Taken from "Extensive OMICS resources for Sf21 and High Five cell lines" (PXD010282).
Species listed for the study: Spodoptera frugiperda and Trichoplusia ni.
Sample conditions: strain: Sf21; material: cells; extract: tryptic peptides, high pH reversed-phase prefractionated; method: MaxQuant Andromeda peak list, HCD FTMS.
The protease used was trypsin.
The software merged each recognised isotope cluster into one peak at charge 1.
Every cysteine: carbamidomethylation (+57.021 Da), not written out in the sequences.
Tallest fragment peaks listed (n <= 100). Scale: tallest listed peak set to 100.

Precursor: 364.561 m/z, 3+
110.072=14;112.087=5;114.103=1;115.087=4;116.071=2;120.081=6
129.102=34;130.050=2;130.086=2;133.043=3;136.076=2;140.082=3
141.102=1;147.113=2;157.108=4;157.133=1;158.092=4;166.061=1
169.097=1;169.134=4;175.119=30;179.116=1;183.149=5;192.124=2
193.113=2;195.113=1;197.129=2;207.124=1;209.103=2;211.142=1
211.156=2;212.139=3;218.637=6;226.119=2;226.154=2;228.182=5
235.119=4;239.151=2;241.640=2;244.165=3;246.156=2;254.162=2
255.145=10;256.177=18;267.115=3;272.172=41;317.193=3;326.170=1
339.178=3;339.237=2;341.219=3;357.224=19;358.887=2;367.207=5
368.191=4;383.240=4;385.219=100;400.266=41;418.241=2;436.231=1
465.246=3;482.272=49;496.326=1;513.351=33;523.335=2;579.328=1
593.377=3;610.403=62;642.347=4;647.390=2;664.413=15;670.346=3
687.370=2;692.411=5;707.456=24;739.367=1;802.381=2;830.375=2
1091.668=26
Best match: RVEPPIKPR
Estimated confidence: high
Chemical formula: C49H86N16O12; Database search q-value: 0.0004; Protein: Ribosomal protein S6 kinase (LOC118266775, A0A9R0D0P2); Species: Spodoptera frugiperda; Measured neutral mass: 1090.661 Da; Stretches of unproven order: R1-V2
Peak labels: 175.12: y1; 272.17: y2; 400.27: y3; 513.35: y4; 610.40: y5; 707.46: y6; 256.18: b2; 385.22: b3; 193.11: b3++; 482.27: b4; 241.64: b4++; 579.33: b5; 692.41: b6; 157.11: y1-H2O; 158.09: y1-NH3; 254.16: y2-H2O; 255.15: y2-NH3; 383.24: y3-NH3; 192.12: y3-NH3++; 496.33: y4-NH3; 593.38: y5-NH3; 239.15: b2-NH3; 120.08: b2-NH3++; 367.21: b3-H2O; 368.19: b3-NH3; 465.25: b4-NH3; 228.18: a2; 357.22: a3; 664.41: a6; 358.89: prec-NH3+++; 1091.67: prec; 183.15: internal PI-CO; 195.11: internal PP; 211.14: internal PI; 226.15: internal KP; 326.17: internal VEP; 339.24: internal PIK; 112.09: immonium R-NH3